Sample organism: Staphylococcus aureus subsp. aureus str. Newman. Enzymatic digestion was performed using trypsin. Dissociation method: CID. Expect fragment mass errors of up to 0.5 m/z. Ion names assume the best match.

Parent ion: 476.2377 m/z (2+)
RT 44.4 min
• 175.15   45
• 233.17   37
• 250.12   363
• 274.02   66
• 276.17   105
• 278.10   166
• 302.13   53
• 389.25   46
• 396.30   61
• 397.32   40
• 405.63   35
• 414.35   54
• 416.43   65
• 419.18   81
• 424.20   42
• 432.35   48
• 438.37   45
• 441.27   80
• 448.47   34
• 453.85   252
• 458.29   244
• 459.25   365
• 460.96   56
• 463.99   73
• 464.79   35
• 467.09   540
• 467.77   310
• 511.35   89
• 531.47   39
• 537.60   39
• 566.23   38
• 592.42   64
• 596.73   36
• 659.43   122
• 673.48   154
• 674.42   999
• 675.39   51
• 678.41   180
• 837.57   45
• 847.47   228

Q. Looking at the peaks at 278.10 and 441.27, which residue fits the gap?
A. The gap amounts to 163.17; the matching residue is tyrosine (Y) at residue mass 163.06.

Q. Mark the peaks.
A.
- 511.35: y4
- 674.42: y5
- 837.57: y6
- 419.18: y6++
- 278.10: b2
- 441.27: b3
- 424.20: b3-NH3
- 250.12: a2
- 467.09: prec-H2O++
- 675.39: y5 isotope

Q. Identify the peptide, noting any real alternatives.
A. NYYNIEK[Label:13C(6)15N(2)]
Confidence in the match: fairly high
Alternative assignments: none

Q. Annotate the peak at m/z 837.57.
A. Assignment for m/z 837.57: y6, i.e. the last 6 residues (YYNIEK), charge 1+.

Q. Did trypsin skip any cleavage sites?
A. Zero missed sites.